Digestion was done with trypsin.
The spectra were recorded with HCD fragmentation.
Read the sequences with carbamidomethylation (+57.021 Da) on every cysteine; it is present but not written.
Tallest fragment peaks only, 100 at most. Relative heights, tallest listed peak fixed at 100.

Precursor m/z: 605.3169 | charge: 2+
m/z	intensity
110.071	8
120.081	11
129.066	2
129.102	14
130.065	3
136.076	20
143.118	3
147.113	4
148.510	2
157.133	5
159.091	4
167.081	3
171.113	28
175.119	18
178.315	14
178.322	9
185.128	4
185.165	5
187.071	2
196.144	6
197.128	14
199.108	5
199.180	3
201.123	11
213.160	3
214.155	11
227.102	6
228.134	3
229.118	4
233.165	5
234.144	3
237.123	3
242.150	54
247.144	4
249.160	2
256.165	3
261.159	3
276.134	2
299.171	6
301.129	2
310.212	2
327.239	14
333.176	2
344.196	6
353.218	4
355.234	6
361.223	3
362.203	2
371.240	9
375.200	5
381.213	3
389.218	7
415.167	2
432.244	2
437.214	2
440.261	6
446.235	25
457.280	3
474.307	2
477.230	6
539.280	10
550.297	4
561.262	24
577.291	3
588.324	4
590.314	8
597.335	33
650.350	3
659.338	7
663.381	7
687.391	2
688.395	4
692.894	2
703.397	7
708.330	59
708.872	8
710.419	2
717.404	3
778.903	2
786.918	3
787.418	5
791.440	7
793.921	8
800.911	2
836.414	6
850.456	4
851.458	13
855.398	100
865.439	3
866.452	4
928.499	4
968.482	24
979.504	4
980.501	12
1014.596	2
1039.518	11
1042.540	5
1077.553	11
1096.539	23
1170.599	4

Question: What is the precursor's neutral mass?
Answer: It comes to 1208.619 Da, via (m/z − 1.00728) × 2.

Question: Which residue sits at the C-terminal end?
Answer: Arginine, R.

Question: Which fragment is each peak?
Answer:
175.12  y1 +R
375.20  y3 +AE
446.24  y4 +A
561.26  y5 +D
708.33  y6 +F
855.40  y7 +F
968.48  y8 +L
1039.52  y9 +A
1096.54  y10 +G
171.11  b2 +LG
242.15  b3 +A
355.23  b4 +L
143.12  a2
214.16  a3
327.24  a4
129.07  internal-GA
157.13  internal-AL-CO
185.13  internal-AL
187.07  internal-DA
233.17  internal-LF-CO
261.16  internal-LF
389.22  internal-GALF
120.08  imm F

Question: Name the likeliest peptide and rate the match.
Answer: LGALFFDAAER, very strong

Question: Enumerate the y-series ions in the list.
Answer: y1, y3, y4, y5, y6, y7, y8, y9 and y10.

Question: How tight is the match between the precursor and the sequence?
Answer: Compared with the calculated m/z (605.3168), the error amounts to +0.2 ppm.

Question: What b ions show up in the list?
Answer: b2, b3 and b4.